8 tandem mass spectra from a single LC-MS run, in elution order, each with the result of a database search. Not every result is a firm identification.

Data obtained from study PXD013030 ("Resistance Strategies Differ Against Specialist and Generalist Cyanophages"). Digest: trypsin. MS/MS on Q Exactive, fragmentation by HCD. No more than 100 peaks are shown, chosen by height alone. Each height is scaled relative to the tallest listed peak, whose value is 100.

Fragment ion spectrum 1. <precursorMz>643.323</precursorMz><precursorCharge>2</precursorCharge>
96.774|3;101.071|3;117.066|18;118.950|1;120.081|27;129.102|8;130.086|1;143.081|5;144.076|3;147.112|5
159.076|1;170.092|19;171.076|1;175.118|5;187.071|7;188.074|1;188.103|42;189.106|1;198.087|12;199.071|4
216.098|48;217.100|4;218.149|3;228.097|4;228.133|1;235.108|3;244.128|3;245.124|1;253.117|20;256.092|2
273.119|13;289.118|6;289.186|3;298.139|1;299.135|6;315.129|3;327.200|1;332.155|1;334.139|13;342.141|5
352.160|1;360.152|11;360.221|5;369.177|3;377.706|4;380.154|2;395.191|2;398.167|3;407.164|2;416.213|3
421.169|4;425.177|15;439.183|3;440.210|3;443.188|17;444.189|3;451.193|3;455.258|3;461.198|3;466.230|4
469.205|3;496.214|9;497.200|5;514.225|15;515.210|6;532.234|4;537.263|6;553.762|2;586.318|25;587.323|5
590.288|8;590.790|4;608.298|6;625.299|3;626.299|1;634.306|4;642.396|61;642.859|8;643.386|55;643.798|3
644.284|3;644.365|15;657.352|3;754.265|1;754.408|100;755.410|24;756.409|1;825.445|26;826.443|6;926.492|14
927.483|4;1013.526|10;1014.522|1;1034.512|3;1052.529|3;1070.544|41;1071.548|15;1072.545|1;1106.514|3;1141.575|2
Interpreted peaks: 117.07 [a1]; 129.10 [y1-H2O]; 130.09 [y1-NH3]; 143.08 [int AA]; 147.11 [y1]; 188.10 [a2]; 189.11 [a2+i]; 198.09 [b2-H2O]; 216.10 [b2]; 217.10 [b2+i]; 218.15 [y2]; 245.12 [a3]; 273.12 [b3]; 289.19 [y3]; 298.14 [int APE]; 332.16 [a4]; 342.14 [b4-H2O]; 360.15 [b4]; 360.22 [y4]; 369.18 [int APEA]; 377.71 [y8^2]; 395.19 [int PAPE]; 440.21 [int PEAAA]; 443.19 [b5-H2O]; 444.19 [b5-H2O+i]; 461.20 [b5]; 466.23 [int PAPEA]; 514.23 [b6-H2O]; 532.23 [b6]; 537.26 [int PAPEAA]; 586.32 [y6]; 587.32 [y6+i]; 657.35 [y7]; 754.41 [y8]; 755.41 [y8+i]; 756.41 [y8+2i]; 825.45 [y9]; 826.44 [y9+i]; 926.49 [y10]; 1013.53 [y11]; 1014.52 [y11+i]; 1052.53 [y12-H2O]; 1070.54 [y12]; 1071.55 [y12+i]; 1072.55 [y12+2i]; 1141.58 [y13]
Rank 1: (+57.02)-SAGSTAPAPEAAAK
Match confidence: moderate, 65%

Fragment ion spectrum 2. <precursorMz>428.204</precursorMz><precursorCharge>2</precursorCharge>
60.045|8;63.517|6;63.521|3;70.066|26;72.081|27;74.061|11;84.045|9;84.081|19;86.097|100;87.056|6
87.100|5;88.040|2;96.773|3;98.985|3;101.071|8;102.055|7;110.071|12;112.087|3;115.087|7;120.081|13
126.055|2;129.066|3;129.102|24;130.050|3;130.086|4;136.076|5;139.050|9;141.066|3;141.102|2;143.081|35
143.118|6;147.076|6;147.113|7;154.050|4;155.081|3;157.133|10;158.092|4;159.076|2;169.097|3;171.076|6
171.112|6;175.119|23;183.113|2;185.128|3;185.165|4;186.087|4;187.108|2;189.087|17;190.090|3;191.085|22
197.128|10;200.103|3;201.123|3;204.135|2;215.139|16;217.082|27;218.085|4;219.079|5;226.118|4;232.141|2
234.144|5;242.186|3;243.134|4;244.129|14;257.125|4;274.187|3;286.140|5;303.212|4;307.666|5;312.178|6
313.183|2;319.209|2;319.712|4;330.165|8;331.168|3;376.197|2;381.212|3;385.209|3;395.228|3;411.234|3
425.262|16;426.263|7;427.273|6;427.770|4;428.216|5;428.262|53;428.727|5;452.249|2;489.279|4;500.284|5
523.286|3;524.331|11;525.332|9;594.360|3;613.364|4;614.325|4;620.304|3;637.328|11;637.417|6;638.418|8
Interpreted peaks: 60.05 [a1]; 84.08 [immonium K-NH3]; 87.06 [immonium N]; 120.08 [immonium F]; 129.10 [y1-H2O]; 130.09 [y1-NH3]; 147.11 [y1]; 191.09 [a2]; 219.08 [b2]; 234.14 [y2]; 381.21 [y3]; 452.25 [y4]; 523.29 [y5]; 620.30 [y6-NH3]; 637.33 [y6]
Rank 1: SMNAAFSK
Match confidence: high, 90%
Formula: C36H58N10O12S
Cleavage: one end was not made by the enzyme

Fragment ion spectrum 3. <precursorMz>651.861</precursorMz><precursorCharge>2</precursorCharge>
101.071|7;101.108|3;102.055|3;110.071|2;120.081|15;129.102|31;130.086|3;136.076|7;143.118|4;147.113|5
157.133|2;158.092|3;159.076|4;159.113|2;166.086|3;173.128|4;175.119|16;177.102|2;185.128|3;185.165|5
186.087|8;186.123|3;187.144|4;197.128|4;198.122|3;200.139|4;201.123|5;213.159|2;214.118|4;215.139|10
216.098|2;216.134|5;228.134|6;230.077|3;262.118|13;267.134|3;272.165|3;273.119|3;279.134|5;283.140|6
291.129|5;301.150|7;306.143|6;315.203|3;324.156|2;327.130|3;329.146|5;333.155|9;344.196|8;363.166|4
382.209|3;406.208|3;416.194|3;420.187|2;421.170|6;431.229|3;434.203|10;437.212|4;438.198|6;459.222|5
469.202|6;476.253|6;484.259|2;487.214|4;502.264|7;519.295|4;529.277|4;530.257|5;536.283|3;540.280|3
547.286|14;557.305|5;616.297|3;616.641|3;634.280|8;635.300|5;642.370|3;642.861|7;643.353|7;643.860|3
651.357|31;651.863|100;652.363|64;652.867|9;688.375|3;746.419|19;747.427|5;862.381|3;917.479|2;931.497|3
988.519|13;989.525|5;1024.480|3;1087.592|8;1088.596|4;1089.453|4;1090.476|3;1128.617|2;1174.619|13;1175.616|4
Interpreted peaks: 101.07 [immonium Q]; 101.11 [a1]; 120.08 [immonium F]; 158.09 [y1-NH3]; 175.12 [y1]; 198.12 [b2-H2O]; 214.12 [int VGG]; 216.13 [b2]; 273.12 [y2-NH3]; 283.14 [int GQP]; 301.15 [int SVGG]; 315.20 [b3]; 420.19 [y3-NH3]; 437.21 [y3]; 536.28 [y4]; 540.28 [b6-NH3]; 557.31 [b6]; 642.86 [prec-H2O^2]; 643.35 [prec-NH3^2]; 643.86 [prec-NH3^2+i]; 651.86 [prec^2]; 652.36 [prec^2+i]; 652.87 [prec^2+2i]; 746.42 [y6]; 747.43 [y6+i]; 931.50 [y8]; 988.52 [y9]; 989.53 [y9+i]; 1087.59 [y10]; 1088.60 [y10+i]; 1128.62 [b11]; 1174.62 [y11]; 1175.62 [y11+i]
Rank 1: KSVGGQPIVFDR
Match confidence: very high, 99%
Formula: C58H95N17O17
Cleavage: one end was not made by the enzyme

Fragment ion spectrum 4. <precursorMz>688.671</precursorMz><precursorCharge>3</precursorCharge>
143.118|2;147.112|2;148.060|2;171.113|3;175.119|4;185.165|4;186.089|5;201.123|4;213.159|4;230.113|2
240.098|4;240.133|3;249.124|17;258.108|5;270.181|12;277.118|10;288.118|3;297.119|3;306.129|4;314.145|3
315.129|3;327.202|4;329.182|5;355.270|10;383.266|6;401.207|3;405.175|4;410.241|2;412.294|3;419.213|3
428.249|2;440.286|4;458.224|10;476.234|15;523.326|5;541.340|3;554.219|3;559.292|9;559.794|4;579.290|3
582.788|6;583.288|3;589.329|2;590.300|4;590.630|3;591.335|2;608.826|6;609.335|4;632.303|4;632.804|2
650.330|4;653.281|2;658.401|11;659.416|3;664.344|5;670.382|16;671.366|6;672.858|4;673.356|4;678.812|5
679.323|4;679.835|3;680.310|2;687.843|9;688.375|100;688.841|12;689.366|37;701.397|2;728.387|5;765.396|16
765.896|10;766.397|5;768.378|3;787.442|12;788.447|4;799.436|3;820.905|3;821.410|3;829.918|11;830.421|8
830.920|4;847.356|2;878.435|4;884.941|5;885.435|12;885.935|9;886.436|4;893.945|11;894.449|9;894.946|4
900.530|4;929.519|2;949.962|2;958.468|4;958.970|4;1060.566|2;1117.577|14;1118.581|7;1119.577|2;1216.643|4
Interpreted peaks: 147.11 [y1]; 186.09 [int GQ]; 230.11 [int EQ-CO]; 240.10 [int EQ-H2O]; 249.12 [a2]; 258.11 [int EQ]; 277.12 [b2]; 297.12 [int QEG-H2O]; 314.15 [int GQQ]; 315.13 [int QEG]; 405.18 [b3]; 559.29 [y10^2]; 559.79 [y10^2+i]; 608.83 [y11^2]; 658.40 [y6]; 664.34 [y12-NH3^2]; 672.86 [y12^2]; 673.36 [y12^2+i]; 765.40 [y14^2]; 765.90 [y14^2+i]; 766.40 [y14^2+2i]; 787.44 [y7]; 788.45 [y7+i]; 820.91 [y15-H2O^2]; 821.41 [y15-H2O^2+i]; 829.92 [y15^2]; 830.42 [y15^2+i]; 830.92 [y15^2+2i]; 847.36 [b7]; 884.94 [y16-H2O^2]; 885.44 [y16-NH3^2]; 885.94 [y16-NH3^2+i]; 886.44 [y16-NH3^2+2i]; 893.95 [y16^2]; 894.45 [y16^2+i]; 894.95 [y16^2+2i]; 900.53 [y8]; 958.47 [y17^2]; 958.97 [y17^2+i]; 1060.57 [y9]; 1117.58 [y10]; 1118.58 [y10+i]; 1119.58 [y10+2i]; 1216.64 [y11]
Rank 1: FEQEGQQVGC(+57.02)IEGANLRK with an M+1 precursor
Match confidence: very high, 99%
Formula: C86H139N27O30S

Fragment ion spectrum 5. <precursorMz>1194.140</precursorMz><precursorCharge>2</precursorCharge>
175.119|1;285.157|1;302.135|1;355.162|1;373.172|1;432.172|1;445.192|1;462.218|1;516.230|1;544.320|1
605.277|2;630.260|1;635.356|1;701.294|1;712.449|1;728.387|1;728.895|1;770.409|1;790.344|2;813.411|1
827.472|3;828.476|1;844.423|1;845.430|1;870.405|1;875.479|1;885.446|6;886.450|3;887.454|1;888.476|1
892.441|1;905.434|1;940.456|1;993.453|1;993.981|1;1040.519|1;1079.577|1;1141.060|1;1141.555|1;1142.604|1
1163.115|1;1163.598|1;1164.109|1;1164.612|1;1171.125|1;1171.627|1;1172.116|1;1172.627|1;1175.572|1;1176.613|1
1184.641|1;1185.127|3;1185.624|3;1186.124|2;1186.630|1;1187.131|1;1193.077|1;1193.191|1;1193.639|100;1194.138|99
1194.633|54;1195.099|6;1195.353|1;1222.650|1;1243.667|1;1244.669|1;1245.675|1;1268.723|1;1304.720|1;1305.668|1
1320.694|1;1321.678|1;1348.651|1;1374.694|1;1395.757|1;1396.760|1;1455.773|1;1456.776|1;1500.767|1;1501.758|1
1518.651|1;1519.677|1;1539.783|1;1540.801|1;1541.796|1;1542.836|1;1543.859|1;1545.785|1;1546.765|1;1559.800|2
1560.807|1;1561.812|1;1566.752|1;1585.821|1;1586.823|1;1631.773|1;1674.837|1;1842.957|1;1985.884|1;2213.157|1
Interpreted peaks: 175.12 [y1]; 544.32 [y6]; 712.45 [b6]; 827.47 [b7]; 828.48 [b7+i]; 844.42 [y9]; 845.43 [y9+i]; 1184.64 [prec-H2O^2]; 1185.13 [prec-NH3^2]; 1185.62 [prec-NH3^2+i]; 1186.12 [prec-NH3^2+2i]; 1186.63 [prec-NH3^2+3i]; 1193.64 [prec^2]; 1194.14 [prec^2+i]; 1194.63 [prec^2+2i]; 1396.76 [b13-NH3]; 1542.84 [b14]; 1559.80 [y16]; 1560.81 [y16+i]; 1561.81 [y16+2i]; 1674.84 [y17]; 1842.96 [b17]; 2213.16 [y22-NH3]
Rank 1: RVTINKDTTTIVAEGNEAAVGAR with an M+1 precursor
Match confidence: moderate, 70%

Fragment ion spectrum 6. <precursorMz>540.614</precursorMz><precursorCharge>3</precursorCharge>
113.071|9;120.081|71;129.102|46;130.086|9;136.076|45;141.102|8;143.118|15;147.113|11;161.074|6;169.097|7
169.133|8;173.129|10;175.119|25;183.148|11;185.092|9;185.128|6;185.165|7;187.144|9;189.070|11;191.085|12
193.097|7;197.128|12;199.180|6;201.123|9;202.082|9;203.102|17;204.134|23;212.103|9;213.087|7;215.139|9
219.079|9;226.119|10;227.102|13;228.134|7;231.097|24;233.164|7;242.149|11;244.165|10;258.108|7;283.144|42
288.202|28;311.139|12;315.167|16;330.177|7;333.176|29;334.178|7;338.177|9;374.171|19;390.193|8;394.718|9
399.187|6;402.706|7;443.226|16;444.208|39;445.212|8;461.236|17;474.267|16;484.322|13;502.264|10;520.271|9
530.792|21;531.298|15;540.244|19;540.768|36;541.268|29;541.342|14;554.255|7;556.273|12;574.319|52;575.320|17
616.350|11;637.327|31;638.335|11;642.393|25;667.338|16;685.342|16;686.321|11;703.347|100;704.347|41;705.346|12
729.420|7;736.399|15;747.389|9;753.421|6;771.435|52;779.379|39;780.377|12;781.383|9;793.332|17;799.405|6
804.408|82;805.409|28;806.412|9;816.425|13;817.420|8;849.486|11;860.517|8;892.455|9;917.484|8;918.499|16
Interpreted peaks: 120.08 [immonium F]; 129.10 [y1-H2O]; 130.09 [y1-NH3]; 147.11 [y1]; 202.08 [b2]; 315.17 [y2-H2O]; 330.18 [b3]; 333.18 [y2]; 334.18 [y2+i]; 374.17 [int PEF]; 402.71 [y6^2]; 443.23 [y3-H2O]; 444.21 [y3-NH3]; 445.21 [y3-NH3+i]; 461.24 [y3]; 502.26 [int KPEF]; 556.27 [b5]; 574.32 [y4]; 575.32 [y4+i]; 703.35 [b6]; 704.35 [b6+i]; 705.35 [b6+2i]; 799.41 [b7-NH3]; 804.41 [y6]; 805.41 [y6+i]; 806.41 [y6+2i]; 816.43 [b7]
Rank 1: SNKPEFITEIQE(+57.02)K
Match confidence: moderate, 65%
Alternatives: SNKPEFITEIQEK(+57.02), very low, 10%

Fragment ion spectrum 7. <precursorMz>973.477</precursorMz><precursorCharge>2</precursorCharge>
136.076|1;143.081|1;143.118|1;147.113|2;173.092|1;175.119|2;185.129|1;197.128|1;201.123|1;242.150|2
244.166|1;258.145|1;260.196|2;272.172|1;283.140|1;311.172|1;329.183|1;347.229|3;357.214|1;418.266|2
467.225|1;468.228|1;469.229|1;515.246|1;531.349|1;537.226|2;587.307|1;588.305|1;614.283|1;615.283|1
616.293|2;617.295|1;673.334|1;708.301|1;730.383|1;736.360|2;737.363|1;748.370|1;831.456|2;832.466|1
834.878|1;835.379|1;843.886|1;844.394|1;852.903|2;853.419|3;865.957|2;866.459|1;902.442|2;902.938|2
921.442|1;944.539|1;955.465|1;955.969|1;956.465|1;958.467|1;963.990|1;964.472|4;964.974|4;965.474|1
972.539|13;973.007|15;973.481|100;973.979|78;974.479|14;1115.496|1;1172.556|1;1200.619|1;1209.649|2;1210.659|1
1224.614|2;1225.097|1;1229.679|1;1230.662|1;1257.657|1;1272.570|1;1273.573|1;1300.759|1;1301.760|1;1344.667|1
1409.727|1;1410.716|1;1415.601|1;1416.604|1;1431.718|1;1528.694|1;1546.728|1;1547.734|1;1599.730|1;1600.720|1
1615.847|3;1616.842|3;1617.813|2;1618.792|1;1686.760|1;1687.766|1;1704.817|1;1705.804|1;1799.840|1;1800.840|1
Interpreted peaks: none
Rank 1: no confident match

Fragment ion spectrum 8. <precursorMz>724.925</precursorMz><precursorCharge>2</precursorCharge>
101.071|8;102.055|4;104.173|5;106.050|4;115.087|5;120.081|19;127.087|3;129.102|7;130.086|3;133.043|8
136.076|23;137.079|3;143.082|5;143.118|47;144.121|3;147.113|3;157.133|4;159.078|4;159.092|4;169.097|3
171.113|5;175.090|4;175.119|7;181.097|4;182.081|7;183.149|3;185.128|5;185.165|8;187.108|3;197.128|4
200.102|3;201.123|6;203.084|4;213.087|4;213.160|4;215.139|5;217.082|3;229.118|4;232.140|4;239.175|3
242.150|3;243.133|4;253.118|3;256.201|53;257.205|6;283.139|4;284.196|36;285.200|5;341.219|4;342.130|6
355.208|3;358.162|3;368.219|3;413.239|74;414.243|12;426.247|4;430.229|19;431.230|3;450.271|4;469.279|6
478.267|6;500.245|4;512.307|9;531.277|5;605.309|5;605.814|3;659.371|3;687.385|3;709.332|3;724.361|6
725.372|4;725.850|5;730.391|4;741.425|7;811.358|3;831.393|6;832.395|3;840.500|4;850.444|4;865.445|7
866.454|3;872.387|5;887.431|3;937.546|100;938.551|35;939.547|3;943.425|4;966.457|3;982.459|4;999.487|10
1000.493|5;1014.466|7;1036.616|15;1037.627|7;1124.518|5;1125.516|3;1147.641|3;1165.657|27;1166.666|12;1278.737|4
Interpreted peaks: 102.06 [immonium E]; 143.12 [a1]; 144.12 [a1+i]; 171.11 [b1]; 175.12 [y1]; 197.13 [int VP]; 201.12 [int EV-CO]; 215.14 [int LE-CO]; 229.12 [int EV]; 232.14 [y2]; 243.13 [int LE]; 256.20 [a2]; 257.21 [a2+i]; 284.20 [b2]; 285.20 [b2+i]; 413.24 [b3]; 414.24 [b3+i]; 469.28 [y9^2]; 512.31 [b4]; 741.43 [y7]; 840.50 [y8]; 937.55 [y9]; 938.55 [y9+i]; 939.55 [y9+2i]; 1036.62 [y10]; 1037.63 [y10+i]; 1147.64 [y11-H2O]; 1165.66 [y11]; 1166.67 [y11+i]; 1278.74 [y12]
Rank 1: (+57.02)-ILEVPVGPELIGR
Match confidence: high, 85%
Formula: C66H113N17O19